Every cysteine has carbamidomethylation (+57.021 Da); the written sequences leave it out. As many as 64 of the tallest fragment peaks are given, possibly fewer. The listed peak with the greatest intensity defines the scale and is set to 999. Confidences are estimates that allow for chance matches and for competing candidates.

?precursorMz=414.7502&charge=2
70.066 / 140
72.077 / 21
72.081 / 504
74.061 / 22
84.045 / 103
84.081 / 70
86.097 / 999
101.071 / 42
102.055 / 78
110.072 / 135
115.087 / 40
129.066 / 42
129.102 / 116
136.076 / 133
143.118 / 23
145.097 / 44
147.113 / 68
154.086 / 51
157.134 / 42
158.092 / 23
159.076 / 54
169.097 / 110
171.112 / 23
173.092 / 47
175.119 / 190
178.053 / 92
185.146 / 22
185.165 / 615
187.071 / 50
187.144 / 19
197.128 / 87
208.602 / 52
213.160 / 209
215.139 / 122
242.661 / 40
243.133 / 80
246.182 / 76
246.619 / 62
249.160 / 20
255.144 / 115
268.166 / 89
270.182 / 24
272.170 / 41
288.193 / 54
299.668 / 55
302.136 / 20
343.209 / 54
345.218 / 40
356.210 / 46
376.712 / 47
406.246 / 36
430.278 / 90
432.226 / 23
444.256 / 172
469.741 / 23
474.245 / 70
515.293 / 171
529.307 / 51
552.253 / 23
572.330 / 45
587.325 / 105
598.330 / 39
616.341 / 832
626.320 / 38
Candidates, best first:
#1 VITATAPR (prob. 99%)
Chemical formula: C36H65N11O11 | Calculated mass: 827.4865 Da | Bonds covered: 6 of 7 | From protein: 8-amino-7-oxononanoate synthase (RAM_10445, A0A9R0NTX7) | Location: 380-387 | Precursor neutral mass: 827.486 Da
Identified fragments:
70.066 / 140 (imm P)
72.077 / 21 (?)
72.081 / 504 (imm V)
74.061 / 22 (imm T)
84.045 / 103 (?)
84.081 / 70 (?)
86.097 / 999 (imm L/I)
101.071 / 42 (?)
102.055 / 78 (?)
110.072 / 135 (?)
115.087 / 40 (?)
129.066 / 42 (?)
129.102 / 116 (?)
136.076 / 133 (?)
143.118 / 23 (?)
145.097 / 44 (internal TA-CO)
147.113 / 68 (?)
154.086 / 51 (?)
157.134 / 42 (?)
158.092 / 23 (y_1-NH3)
159.076 / 54 (?)
169.097 / 110 (internal AP)
171.112 / 23 (?)
173.092 / 47 (internal TA)
175.119 / 190 (y_1)
178.053 / 92 (?)
185.146 / 22 (?)
185.165 / 615 (a_2)
187.071 / 50 (?)
187.144 / 19 (internal IT-CO)
197.128 / 87 (internal IT-H2O)
208.602 / 52 (?)
213.160 / 209 (b_2)
215.139 / 122 (internal IT)
242.661 / 40 (?)
243.133 / 80 (?)
246.182 / 76 (?)
246.619 / 62 (?)
249.160 / 20 (?)
255.144 / 115 (y_2-NH3)
268.166 / 89 (?)
270.182 / 24 (?)
272.170 / 41 (y_2)
288.193 / 54 (?)
299.668 / 55 (y_6-H2O++)
302.136 / 20 (?)
343.209 / 54 (y_3)
345.218 / 40 (?)
356.210 / 46 (y_7-H2O++)
376.712 / 47 (?)
406.246 / 36 (?)
430.278 / 90 (?)
432.226 / 23 (?)
444.256 / 172 (y_4)
469.741 / 23 (?)
474.245 / 70 (?)
515.293 / 171 (y_5)
529.307 / 51 (?)
552.253 / 23 (?)
572.330 / 45 (?)
587.325 / 105 (?)
598.330 / 39 (y_6-H2O)
616.341 / 832 (y_6)
626.320 / 38 (?)

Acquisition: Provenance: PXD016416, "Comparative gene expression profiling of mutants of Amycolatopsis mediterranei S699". Species sampled: Amycolatopsis mediterranei S699. Sample conditions: material: cells. Digestion: trypsin. Spectra from Q Exactive.